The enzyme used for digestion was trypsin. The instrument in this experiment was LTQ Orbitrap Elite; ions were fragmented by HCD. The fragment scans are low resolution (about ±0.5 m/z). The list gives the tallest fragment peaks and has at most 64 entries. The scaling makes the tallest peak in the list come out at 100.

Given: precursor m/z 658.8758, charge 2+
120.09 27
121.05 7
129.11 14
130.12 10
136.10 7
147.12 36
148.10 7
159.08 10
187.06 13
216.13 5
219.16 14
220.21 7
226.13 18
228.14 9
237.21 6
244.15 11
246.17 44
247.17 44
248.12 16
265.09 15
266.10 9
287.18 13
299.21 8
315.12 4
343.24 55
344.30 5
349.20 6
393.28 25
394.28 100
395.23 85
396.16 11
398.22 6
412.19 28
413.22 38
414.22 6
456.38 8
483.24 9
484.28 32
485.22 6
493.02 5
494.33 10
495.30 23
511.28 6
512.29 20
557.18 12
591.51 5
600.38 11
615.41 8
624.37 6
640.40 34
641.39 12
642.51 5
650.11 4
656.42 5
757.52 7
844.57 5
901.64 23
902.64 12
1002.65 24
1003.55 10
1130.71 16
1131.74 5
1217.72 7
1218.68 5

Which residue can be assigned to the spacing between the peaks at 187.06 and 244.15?
The observed gap, 57.09, agrees with the residue mass of glycine (G), 57.02.

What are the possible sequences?
VSGATGSTVTIPVK
How sure: 99%

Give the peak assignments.
y1-H2O 129.11, y1 147.12, a2 159.08, b2 187.06, a3 216.13, b3-H2O 226.13, y2-H2O 228.14, b3 244.15, y2 246.17, a4 287.18, b4 315.12, y3 343.24, b5-H2O 398.22, y4 456.38, y5 557.18, y13-H2O 2+ 600.38, parent-H2O 2+ 650.11, y6 656.42, y7 757.52, y8 844.57, y9 901.64, y9 M+1 902.64, y10 1002.65, y10 M+1 1003.55, y12 1130.71, y12 M+1 1131.74, y13 1217.72, y13 M+1 1218.68

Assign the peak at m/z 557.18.
For m/z 557.18, the assignment is y5: the last 5 residues (TIPVK), charge 1+.

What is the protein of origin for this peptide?
Cellulosome anchoring protein cohesin region (Ccel_0733, B8I7V5, Ruminiclostridium cellulolyticum), residues 99 to 112.

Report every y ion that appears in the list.
y1, y2, y3, y4, y5, y6, y7, y8, y9, y10, y12 and y13.

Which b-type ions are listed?
b2, b3 and b4.